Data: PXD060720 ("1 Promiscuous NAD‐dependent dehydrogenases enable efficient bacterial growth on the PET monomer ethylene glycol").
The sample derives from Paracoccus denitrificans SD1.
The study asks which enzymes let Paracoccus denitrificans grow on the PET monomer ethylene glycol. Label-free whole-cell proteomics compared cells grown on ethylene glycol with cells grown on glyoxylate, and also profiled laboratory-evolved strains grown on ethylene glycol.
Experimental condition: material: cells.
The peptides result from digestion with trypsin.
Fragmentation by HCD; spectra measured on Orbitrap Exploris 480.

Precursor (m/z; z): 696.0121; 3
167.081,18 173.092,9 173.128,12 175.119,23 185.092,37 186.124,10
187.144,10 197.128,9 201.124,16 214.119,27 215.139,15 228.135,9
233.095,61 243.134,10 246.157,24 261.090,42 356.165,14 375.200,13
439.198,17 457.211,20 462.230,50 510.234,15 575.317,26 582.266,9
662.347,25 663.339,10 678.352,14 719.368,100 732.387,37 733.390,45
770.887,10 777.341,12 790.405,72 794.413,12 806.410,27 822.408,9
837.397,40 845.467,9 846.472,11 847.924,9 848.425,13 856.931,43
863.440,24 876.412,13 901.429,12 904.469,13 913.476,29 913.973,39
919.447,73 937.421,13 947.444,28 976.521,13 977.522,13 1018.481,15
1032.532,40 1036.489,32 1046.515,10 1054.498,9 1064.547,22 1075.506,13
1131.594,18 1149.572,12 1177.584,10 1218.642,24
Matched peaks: int. TA (173.092), int. SL-CO (173.128), y1+ (175.119), int. LT-CO (187.144), int. LT-H2O (197.128), int. SL (201.124), int. LT (215.139), a2+ (233.095), int. IE (243.134), y2+ (246.157), b2+ (261.090), b3-H2O+ (356.165), y3+ (375.200), b4-H2O+ (457.211), y4+ (462.230), y5+ (575.317), y6+ (662.347), y13++ (678.352), y7+ (719.368), y15++ (770.887), y8+ (790.405), y16++ (806.410), y17-H2O++ (847.924), y17-NH3++ (848.425), y17++ (856.931), y9-H2O+ (901.429), y18-H2O++ (904.469), y18++ (913.476), y18++ iso1 (913.973), y9+ (919.447), b9-H2O+ (937.421), b19-H2O++ (947.444), y10+ (1032.532), b10-H2O+ (1036.489), b10+ (1054.498), y11+ (1131.594), b11-H2O+ (1149.572), y12+ (1218.642)
Candidates, best first:
1. EMLTAQGHSVIEAGSLSEAR: 99%
Chemical formula: C86H144N26O32S | Calculated monoisotopic mass: 2085.0161 Da | Precursor mass error: -0.8 ppm | Matched intensity: 69% | Cleavages seen: 17 of 19 | From protein: histidine kinase (Pden_0047, A1AY20) | Location: 536-555 | Taxon: Paracoccus denitrificans | Measured neutral mass: 2085.014 Da